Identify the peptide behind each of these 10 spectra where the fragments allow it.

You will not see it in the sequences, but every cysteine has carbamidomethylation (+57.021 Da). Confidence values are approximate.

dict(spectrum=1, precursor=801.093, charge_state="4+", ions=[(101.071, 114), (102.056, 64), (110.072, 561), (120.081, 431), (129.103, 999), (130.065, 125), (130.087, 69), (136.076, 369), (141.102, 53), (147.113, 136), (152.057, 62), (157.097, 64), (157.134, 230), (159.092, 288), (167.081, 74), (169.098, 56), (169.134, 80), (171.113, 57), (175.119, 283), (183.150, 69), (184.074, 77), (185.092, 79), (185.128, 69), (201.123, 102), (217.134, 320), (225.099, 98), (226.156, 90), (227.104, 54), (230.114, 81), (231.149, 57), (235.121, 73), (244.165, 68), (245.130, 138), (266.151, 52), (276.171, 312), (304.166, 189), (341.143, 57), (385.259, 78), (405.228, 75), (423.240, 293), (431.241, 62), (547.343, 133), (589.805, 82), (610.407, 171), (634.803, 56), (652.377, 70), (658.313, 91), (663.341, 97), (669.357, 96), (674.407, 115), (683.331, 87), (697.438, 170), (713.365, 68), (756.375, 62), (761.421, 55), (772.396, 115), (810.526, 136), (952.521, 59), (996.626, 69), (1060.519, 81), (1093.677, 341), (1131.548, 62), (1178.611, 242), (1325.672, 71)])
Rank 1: WQHS(ph)PDGMVHS(ph)PTLTPHAGAQEEENKR as its M+2 isotope [less likely, 25%]; or WQHS(ph)PDGMVHSPTLT(ph)PHAGAQEEENKR as its M+2 isotope [less likely, 15%]; or WQHSPDGMVHS(ph)PTLT(ph)PHAGAQEEENKR as its M+2 isotope [less likely, 10%]
Peak identities (best match):
* 175.119 = y(1) +R
* 1060.519 = y(9)
* 1131.548 = y(10) +A
* 634.803 = y(11)(2+) +H
* 683.331 = y(12)(2+) +P
* 658.313 = y(5)-NH3
* 101.071 = Imm-Q
* 102.056 = Imm-E
* 110.072 = Imm-H
* 159.092 = Imm-W

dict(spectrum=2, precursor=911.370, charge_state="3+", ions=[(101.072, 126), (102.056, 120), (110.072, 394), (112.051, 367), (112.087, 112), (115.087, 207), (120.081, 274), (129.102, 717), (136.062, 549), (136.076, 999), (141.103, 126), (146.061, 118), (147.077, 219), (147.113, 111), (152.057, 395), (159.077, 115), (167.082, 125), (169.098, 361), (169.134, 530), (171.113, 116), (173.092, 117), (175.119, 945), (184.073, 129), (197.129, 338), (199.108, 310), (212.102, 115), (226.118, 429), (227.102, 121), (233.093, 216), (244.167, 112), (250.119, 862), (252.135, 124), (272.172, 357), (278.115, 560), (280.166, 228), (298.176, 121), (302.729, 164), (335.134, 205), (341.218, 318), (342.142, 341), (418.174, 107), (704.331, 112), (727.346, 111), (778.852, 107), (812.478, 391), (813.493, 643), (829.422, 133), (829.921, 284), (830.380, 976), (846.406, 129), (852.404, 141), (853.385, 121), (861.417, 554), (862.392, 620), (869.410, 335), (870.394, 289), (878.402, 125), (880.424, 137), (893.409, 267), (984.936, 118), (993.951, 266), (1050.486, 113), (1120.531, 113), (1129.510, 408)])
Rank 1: NYGTLS(ph)SGGGYSSREVS(ph)PCHVSNR as its M+1 isotope [less likely, 15%]; or NYGT(ph)LSSGGGYSSREVS(ph)PCHVSNR as its M+1 isotope [less likely, 15%]; or NYGTLSS(ph)GGGYSSREVS(ph)PCHVSNR as its M+1 isotope [less likely, 10%]
Peak identities (best match):
* 175.119 = y(1) +R
* 869.410 = y(7)
* 278.115 = b(2) +NY
* 335.134 = b(3) +G
* 830.380 = y(14)-H3PO4(2+)
* 418.174 = b(4)-H2O
* 250.119 = a(2)
* 102.056 = Imm-E
* 110.072 = Imm-H
* 112.087 = Imm-R-NH3
* 136.076 = Imm-Y

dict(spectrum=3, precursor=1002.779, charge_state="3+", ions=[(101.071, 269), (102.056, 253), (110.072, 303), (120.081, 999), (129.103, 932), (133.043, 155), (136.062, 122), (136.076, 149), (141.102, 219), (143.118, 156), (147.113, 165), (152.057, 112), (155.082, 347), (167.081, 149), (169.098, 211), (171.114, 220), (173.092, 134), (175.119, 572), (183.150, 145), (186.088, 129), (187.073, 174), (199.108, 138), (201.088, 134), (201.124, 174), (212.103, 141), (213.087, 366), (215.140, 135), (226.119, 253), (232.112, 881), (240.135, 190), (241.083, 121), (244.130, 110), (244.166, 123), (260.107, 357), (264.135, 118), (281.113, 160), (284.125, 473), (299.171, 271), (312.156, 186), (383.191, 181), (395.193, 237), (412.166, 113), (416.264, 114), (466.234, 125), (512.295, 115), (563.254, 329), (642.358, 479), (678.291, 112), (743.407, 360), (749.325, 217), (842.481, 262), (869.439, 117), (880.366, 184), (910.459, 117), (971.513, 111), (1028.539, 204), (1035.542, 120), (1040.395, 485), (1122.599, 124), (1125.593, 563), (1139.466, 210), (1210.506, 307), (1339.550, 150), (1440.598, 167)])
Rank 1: CVTS(ph)PIKTNQLDKTEAVCMADCVER as its M+1 isotope [more likely than not, 80%]; or CVT(ph)SPIKTNQLDKTEAVCMADCVER as its M+1 isotope [less likely, 10%]
Peak identities (best match):
* 175.119 = y(1) +R
* 563.254 = y(4) +CVE
* 678.291 = y(5) +D
* 749.325 = y(6) +A
* 880.366 = y(7) +M
* 1040.395 = y(8) +C
* 1139.466 = y(9) +V
* 1210.506 = y(10) +A
* 1339.550 = y(11) +E
* 1440.598 = y(12) +T
* 260.107 = b(2) +CV
* 133.043 = a(1)
* 232.112 = a(2)
* 101.071 = Imm-Q
* 102.056 = Imm-E

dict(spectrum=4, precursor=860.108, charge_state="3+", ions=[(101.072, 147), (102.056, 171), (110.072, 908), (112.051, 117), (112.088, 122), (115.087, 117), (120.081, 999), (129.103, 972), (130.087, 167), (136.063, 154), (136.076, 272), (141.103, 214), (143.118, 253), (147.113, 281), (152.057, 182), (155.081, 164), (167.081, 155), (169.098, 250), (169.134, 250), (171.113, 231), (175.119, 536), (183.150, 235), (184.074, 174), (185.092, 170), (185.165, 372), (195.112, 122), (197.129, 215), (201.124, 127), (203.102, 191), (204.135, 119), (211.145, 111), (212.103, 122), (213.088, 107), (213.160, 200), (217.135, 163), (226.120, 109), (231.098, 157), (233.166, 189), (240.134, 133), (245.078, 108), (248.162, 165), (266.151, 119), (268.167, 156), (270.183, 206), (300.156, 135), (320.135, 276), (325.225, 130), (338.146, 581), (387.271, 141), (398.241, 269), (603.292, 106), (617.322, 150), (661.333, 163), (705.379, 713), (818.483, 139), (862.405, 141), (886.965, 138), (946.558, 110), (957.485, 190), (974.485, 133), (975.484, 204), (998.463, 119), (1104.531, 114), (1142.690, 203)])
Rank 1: EAHPPAPNTT(ph)PGLAPVKIPSTTATK as its M+2 isotope [more likely than not, 65%]; or EAHPPAPNT(ph)TPGLAPVKIPSTTATK as its M+2 isotope [less likely, 20%]
Peak identities (best match):
* 147.113 = y(1) +K
* 248.162 = y(2) +T
* 705.379 = y(7)
* 946.558 = y(9) +KI
* 1142.690 = y(11) +PV
* 338.146 = b(3) +EAH
* 603.292 = b(6) +PPA
* 129.103 = y(1)-H2O
* 130.087 = y(1)-NH3
* 320.135 = b(3)-H2O
* 998.463 = b(10)-H3PO4
* 102.056 = a(1)
* 266.151 = PPA internal
* 268.167 = PGL internal
* 325.225 = PVK internal
* 110.072 = Imm-H

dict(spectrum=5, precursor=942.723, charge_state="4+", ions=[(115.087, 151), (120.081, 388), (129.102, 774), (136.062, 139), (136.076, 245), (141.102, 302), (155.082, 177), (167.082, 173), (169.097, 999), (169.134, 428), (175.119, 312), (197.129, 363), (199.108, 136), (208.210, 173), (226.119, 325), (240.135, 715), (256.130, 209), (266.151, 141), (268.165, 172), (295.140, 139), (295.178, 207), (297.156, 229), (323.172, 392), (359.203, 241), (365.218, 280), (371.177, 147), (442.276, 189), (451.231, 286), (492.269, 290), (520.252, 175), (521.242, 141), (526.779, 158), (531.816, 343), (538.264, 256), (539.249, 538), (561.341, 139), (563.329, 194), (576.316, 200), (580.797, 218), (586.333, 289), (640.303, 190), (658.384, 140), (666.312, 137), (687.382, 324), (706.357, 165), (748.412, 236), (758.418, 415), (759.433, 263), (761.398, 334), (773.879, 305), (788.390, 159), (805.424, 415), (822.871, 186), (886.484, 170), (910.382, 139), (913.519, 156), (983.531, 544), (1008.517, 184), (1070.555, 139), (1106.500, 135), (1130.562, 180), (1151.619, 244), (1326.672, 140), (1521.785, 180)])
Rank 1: FDGFTPTPAPVPVPGPAQSPAVPAAM(ox)VS(ph)PQATGSGPIR as its M+2 isotope [highly likely, 85%]
Peak identities:
* 175.119 = y(1) +R
* 442.276 = y(4) +GPI
* 586.333 = y(6) +GS
* 687.382 = y(7) +T
* 758.418 = y(8) +A
* 886.484 = y(9) +Q
* 983.531 = y(10) +P
* 492.269 = y(10)(2+)
* 1130.562 = b(11)
* 1326.672 = b(13) +PV
* 526.779 = y(11)-H3PO4(2+)
* 1151.619 = y(12)-H3PO4
* 576.316 = y(12)-H3PO4(2+)
* 226.119 = GPA internal
* 240.135 = PAA internal
* 256.130 = SPA internal
* 266.151 = PAP internal
* 268.165 = APV internal
* 297.156 = PAQ internal
* 323.172 = PGPA internal
* 365.218 = PAPV internal
* 451.231 = PGPAQ internal
* 538.264 = PGPAQS internal
* 561.341 = PAPVPV internal
* 120.081 = Imm-F

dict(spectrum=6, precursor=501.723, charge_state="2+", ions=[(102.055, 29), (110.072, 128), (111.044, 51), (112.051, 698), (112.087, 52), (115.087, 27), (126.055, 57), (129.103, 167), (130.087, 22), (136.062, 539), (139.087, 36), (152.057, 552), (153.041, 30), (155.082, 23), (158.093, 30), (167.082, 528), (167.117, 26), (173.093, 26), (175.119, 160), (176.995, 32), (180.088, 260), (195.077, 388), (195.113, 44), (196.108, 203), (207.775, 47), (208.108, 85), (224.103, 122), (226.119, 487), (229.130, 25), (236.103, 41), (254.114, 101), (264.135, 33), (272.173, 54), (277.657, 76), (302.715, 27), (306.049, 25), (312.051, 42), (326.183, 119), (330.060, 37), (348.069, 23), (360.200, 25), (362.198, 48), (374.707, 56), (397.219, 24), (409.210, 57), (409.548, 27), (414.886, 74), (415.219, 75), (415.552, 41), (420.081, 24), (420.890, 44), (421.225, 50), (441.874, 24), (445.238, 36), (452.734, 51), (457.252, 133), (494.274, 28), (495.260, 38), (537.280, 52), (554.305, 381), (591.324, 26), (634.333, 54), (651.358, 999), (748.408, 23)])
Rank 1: SS(ph)PPPPGGAR [more likely than not, 80%]; or S(ph)SPPPPGGAR [less likely, 20%]
Peak identities (best match):
* 175.119 = y(1) +R
* 360.200 = y(4) +GGA
* 457.252 = y(5) +P
* 229.130 = y(5)(2+)
* 554.305 = y(6) +P
* 277.657 = y(6)(2+)
* 651.358 = y(7) +P
* 326.183 = y(7)(2+)
* 748.408 = y(8) +P
* 374.707 = y(8)(2+)
* 158.093 = y(1)-NH3
* 537.280 = y(6)-NH3
* 634.333 = y(7)-NH3
* 254.114 = b(3)-H3PO4
* 452.734 = prec-H3PO4(2+)
* 112.087 = Imm-R-NH3

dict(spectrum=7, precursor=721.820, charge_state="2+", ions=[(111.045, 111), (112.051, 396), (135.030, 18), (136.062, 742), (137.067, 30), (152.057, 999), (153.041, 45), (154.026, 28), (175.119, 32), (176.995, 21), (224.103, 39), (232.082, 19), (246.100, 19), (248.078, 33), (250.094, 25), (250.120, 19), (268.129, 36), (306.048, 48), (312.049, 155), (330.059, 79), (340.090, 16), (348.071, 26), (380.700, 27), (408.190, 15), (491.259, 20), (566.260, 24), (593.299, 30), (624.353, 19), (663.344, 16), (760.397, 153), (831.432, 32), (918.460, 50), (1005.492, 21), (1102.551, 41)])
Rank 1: AST(ph)PSSAPTASSAAR as its M+1 isotope [highly likely, 85%]; or AS(ph)TPSSAPTASSAAR as its M+1 isotope [less likely, 5%]
Peak identities (best match):
* 175.119 = y(1) +R
* 491.259 = y(5)
* 663.344 = y(7) +TA
* 760.397 = y(8) +P
* 380.700 = y(8)(2+)
* 831.432 = y(9) +A
* 918.460 = y(10) +S
* 1005.492 = y(11) +S
* 1102.551 = y(12) +P
* 340.090 = b(3) +AST(ph)
* 593.299 = y(13)-H3PO4(2+)

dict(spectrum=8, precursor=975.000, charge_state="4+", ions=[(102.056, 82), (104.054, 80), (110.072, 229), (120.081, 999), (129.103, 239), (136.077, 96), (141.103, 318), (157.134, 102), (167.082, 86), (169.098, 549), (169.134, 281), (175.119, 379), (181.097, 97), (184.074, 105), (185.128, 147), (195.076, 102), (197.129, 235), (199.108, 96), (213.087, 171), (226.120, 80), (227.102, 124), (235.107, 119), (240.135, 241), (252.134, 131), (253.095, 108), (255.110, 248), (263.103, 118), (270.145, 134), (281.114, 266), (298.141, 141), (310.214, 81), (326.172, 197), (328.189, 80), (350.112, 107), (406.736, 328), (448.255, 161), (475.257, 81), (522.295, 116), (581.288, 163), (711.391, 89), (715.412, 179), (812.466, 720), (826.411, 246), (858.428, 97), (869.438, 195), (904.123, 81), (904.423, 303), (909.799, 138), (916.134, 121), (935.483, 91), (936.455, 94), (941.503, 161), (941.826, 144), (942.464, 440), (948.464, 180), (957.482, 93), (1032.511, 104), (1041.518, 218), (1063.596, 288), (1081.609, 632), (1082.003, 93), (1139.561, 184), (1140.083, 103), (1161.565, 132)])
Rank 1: VDLFVHDPSEPAISHAPTPAPVIETIPAT(ph)PPASSVVR as its M+2 isotope [highly likely, 85%]
Peak identities:
* 175.119 = y(1) +R
* 715.412 = y(7)
* 812.466 = y(8) +P
* 406.736 = y(8)(2+)
* 1161.565 = y(11) +PAT(ph)
* 581.288 = y(11)(2+)
* 328.189 = b(3) +VDL
* 475.257 = b(4) +F
* 711.391 = b(6) +VH
* 826.411 = b(7) +D
* 858.428 = b(16)(2+)
* 957.482 = b(18)(2+) +PT
* 1041.518 = b(20)(2+) +PA
* 448.255 = y(9)-H3PO4(2+)
* 1063.596 = y(11)-H3PO4
* 948.464 = b(18)-H2O(2+)
* 1032.511 = b(20)-H2O(2+)
* 252.134 = APT-H2O internal
* 270.145 = APT internal
* 298.141 = EPA internal
* 310.214 = PVI internal
* 350.112 = PAT(ph) internal
* 102.056 = Imm-E
* 110.072 = Imm-H
* 120.081 = Imm-F

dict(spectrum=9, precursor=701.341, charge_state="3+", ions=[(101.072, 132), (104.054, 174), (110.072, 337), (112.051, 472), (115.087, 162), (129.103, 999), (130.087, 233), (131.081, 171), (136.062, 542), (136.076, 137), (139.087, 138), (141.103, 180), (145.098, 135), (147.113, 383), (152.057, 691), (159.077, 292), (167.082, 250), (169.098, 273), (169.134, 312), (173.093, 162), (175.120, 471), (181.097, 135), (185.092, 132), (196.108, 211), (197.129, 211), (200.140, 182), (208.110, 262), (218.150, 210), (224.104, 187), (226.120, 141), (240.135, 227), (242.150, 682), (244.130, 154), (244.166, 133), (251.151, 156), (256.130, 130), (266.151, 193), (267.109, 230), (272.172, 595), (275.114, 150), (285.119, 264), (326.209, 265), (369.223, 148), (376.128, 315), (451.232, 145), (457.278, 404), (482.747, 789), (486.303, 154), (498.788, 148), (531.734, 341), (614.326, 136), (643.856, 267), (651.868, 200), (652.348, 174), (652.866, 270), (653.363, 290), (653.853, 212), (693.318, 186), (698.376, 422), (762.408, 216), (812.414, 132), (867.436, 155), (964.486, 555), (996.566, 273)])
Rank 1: GTGS(ph)PVGAPASGSPWKQPAAAK [highly likely, 90%]
Peak identities:
* 147.113 = y(1) +K
* 218.150 = y(2) +A
* 145.098 = y(3)(2+) +A
* 457.278 = y(5) +PA
* 996.566 = y(9)
* 498.788 = y(9)(2+)
* 614.326 = y(12)(2+) +SGS
* 698.376 = y(14)(2+) +PA
* 762.408 = y(16)(2+) +GA
* 159.077 = b(2) +GT
* 129.103 = y(1)-H2O
* 130.087 = y(1)-NH3
* 200.140 = y(2)-H2O
* 285.119 = b(4)-H3PO4
* 131.081 = a(2)
* 101.072 = Imm-Q

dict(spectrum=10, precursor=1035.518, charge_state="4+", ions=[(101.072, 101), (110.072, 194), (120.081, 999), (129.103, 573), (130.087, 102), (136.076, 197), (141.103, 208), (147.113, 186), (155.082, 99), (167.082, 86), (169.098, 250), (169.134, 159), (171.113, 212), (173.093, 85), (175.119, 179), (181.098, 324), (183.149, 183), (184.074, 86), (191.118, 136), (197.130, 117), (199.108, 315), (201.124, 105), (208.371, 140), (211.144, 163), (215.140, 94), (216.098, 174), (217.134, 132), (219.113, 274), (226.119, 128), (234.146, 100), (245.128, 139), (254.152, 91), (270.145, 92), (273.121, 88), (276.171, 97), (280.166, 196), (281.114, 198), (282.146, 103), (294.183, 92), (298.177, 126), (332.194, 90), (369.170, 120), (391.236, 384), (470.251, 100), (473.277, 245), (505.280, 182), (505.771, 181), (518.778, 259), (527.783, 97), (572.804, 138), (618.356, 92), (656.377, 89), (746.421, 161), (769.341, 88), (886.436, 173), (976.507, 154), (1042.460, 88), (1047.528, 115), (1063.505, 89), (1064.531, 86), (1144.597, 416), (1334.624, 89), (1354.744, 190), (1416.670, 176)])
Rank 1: IPGVDFSTS(ph)PVATPTVATGAQTDFKVDPLPATEGALNPFK as its M+2 isotope [about even, 40%]; or IPGVDFSTSPVAT(ph)PTVATGAQTDFKVDPLPATEGALNPFK as its M+2 isotope [less likely, 15%]; or IPGVDFS(ph)TSPVATPTVATGAQTDFKVDPLPATEGALNPFK as its M+2 isotope [less likely, 15%]; or IPGVDFST(ph)SPVATPTVATGAQTDFKVDPLPATEGALNPFK as its M+2 isotope [less likely, 10%]
Peak identities (best match):
* 147.113 = y(1) +K
* 294.183 = y(2) +F
* 391.236 = y(3) +P
* 505.280 = y(4) +N
* 618.356 = y(5) +L
* 746.421 = y(7) +GA
* 976.507 = y(9) +TE
* 1047.528 = y(10) +A
* 1144.597 = y(11) +P
* 572.804 = y(11)(2+)
* 1354.744 = y(13) +PL
* 211.144 = b(2) +IP
* 1334.624 = b(26)(2+)
* 129.103 = y(1)-H2O
* 130.087 = y(1)-NH3
* 276.171 = y(2)-H2O
* 886.436 = b(9)-H3PO4
* 183.149 = a(2)
* 254.152 = PGV internal
* 270.145 = ATP internal
* 280.166 = PTV-H2O internal
* 298.177 = PTV internal
* 101.072 = Imm-Q
* 120.081 = Imm-F

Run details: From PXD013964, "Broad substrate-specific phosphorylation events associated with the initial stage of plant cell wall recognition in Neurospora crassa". organism=Neurospora crassa. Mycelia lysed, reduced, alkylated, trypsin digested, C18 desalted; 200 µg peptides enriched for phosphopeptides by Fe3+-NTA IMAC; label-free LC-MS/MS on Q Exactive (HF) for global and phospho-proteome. The sample was digested using trypsin.